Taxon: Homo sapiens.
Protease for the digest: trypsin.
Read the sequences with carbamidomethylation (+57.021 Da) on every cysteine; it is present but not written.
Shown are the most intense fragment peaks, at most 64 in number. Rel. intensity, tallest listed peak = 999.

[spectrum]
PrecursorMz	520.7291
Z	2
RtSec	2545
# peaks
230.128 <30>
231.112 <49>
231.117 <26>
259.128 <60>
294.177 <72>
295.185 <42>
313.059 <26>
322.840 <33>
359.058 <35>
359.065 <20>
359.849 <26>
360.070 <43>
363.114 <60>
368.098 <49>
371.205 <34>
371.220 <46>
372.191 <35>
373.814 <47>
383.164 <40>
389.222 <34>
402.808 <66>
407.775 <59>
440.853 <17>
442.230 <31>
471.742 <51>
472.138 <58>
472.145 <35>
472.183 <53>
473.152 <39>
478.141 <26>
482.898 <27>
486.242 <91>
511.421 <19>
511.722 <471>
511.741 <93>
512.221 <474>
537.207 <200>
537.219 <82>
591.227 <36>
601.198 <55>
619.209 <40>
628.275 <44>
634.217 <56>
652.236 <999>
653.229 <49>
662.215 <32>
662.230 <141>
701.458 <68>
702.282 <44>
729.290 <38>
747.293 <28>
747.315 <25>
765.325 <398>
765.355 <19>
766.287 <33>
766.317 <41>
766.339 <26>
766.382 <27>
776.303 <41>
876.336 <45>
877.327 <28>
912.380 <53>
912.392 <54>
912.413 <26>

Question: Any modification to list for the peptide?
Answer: Yes. Present: phosphorylation on Y5.

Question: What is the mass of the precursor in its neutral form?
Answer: Using (m/z − 1.00728) × 2, the mass is 1039.444 Da.

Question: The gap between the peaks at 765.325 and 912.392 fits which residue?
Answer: Subtraction gives 147.067, which matches the residue mass of phenylalanine (F) (147.068).

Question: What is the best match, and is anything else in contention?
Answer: QFLDY[+79.9663]FK
Probability: 99%
Other contenders: none

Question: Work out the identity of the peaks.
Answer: y2 (294.177); internal-DY[+79.9663] (359.065); b3-H2O (371.205); b3-NH3 (372.191); y5++ (383.164); b3 (389.222); p-H3PO4++ (471.742); internal-LDY[+79.9663] (472.145); b4-H2O (486.242); p-H2O++ (511.722); p-NH3++ (512.221); y3 (537.207); y4-H2O (634.217); y4 (652.236); y5-H2O (747.315); y5 (765.325); b6-H2O (876.336); b6-NH3 (877.327); y6 (912.392)

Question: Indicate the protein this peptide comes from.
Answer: Ubiquitin-like modifier-activating enzyme 1 (UBA1, P22314), residues 974 to 980.

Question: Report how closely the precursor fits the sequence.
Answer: The calculated m/z is 520.7281, so the error is +2.0 ppm.

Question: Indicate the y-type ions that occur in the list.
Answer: y2, y3, y4, y5 and y6.

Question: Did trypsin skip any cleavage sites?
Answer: None present.